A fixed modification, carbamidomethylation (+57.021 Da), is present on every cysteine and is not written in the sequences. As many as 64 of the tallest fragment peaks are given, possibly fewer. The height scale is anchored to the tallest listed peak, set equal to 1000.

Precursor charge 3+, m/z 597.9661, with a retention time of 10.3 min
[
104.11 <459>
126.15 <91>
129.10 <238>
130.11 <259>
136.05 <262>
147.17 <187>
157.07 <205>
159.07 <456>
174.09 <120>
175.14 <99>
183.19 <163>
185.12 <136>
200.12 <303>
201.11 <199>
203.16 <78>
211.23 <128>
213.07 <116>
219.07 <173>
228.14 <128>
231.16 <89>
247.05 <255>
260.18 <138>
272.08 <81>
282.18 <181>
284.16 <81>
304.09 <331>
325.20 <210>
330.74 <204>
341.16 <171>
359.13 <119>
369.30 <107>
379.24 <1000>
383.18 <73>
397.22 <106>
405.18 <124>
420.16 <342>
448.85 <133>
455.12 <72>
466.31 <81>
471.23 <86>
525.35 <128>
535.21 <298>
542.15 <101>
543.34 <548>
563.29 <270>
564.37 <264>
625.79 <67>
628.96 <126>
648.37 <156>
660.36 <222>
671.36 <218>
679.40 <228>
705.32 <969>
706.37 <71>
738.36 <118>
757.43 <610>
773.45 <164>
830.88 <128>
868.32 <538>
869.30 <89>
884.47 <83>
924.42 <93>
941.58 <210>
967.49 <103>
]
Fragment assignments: 543.34 y5; 104.11 imm M; 159.07 imm W; 304.09 b3; 130.11 y1-NH3; 247.05 b2; 129.10 y1-H2O; 679.40 y12 2+; 671.36 y6; 941.58 y9; 147.17 y1; 219.07 a2; 773.45 y14 2+; 260.18 y2; 525.35 y5-H2O; 830.88 y15 2+; 628.96 y11 2+; 359.13 y3; 471.23 y9 2+; 884.47 y8; 455.12 b8 2+
Hits:
* MDGMTEWGNVKPSVIK (99%)
Mods: none
Chemical formula: C78H126N20O24S2
Share of listed intensity explained: 34%
Cleavages seen: 12 of 15
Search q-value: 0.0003
Measured neutral mass: 1790.876 Da
Stretches of unproven order: E6-W7, N9-V10, P12-S13

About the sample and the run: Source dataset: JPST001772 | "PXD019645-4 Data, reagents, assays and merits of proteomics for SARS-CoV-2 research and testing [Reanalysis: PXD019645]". For digestion, trypsin was used. The instrument was Orbitrap Fusion Lumos. Expect fragment mass errors of up to 0.5 m/z.